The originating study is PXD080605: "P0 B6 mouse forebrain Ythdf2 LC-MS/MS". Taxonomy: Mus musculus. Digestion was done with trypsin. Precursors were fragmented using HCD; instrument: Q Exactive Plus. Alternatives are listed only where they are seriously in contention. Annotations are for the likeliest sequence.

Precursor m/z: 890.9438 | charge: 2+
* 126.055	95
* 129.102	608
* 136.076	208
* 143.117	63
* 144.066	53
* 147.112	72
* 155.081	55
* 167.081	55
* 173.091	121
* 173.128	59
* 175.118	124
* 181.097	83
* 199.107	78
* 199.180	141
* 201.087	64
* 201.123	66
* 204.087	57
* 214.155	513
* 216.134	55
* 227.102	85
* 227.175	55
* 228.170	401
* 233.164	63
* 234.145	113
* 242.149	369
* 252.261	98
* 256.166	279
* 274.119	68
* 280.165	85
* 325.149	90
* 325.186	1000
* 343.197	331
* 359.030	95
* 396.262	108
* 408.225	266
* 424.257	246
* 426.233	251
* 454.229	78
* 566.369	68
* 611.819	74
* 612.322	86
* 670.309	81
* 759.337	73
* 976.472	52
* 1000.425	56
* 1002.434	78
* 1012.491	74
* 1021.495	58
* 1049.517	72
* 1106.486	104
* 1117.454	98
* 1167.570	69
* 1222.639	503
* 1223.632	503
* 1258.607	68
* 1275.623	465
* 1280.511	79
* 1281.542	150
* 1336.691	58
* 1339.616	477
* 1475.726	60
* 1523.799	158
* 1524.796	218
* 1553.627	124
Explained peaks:
b3-H2O	325.186
y1-H2O	129.102
a2	214.155
y11	1339.616
y11-CH4SO	1275.623
b2	242.149
b3	343.197
b4-H2O	424.257
y2	234.145
y11^2	670.309
y1	147.112
y9-CH4SO	1049.517
y13-CH4SO	1475.726
y2-H2O	216.134
Top candidate: (+57.02)-ALTVPELTQQM(+15.99)FDSK 35%